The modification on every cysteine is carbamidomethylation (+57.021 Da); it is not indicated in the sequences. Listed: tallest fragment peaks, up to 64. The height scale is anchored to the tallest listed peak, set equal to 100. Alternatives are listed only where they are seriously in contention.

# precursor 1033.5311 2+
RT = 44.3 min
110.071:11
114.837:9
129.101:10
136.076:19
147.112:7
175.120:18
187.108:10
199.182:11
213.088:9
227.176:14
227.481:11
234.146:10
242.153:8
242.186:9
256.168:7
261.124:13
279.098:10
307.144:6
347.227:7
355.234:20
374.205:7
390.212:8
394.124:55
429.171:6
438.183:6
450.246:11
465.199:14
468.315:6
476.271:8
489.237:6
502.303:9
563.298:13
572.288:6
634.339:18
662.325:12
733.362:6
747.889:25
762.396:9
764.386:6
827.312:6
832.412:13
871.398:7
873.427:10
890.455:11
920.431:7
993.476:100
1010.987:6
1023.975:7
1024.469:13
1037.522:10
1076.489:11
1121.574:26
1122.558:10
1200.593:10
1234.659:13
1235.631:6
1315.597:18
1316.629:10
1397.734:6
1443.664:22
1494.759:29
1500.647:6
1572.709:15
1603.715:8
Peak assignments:
175.120	y1
450.246	y3
662.325	y5
733.362	y6
993.476	y8
1121.574	y9
1234.659	y10
1397.734	y11
1494.759	y12
747.889	y12^2
227.176	b2
572.288	b5
832.412	b7
873.427	b15-H2O^2
199.182	a2
374.205	int(PYL)
489.237	int(DPYL)
502.303	int(PYLK)
136.076	imm Y
Best hit: LLETDPYLKPYAPDFQR (prob. 99%)
PTMs: none
Mass error: -2.1 ppm
Intensity explained: 41%
Backbone bonds with an ion: 10 of 16
Order not shown by the fragments: E3-D5, P10-Y11, P13-D14, F15-Q16

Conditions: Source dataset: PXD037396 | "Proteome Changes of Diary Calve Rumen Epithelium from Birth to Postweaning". The sample under study is from Bos taurus. The sample: strain: Holstein; material: rumen epithelium. Enzyme used for proteolysis: trypsin. These are HCD spectra acquired on Q Exactive HF.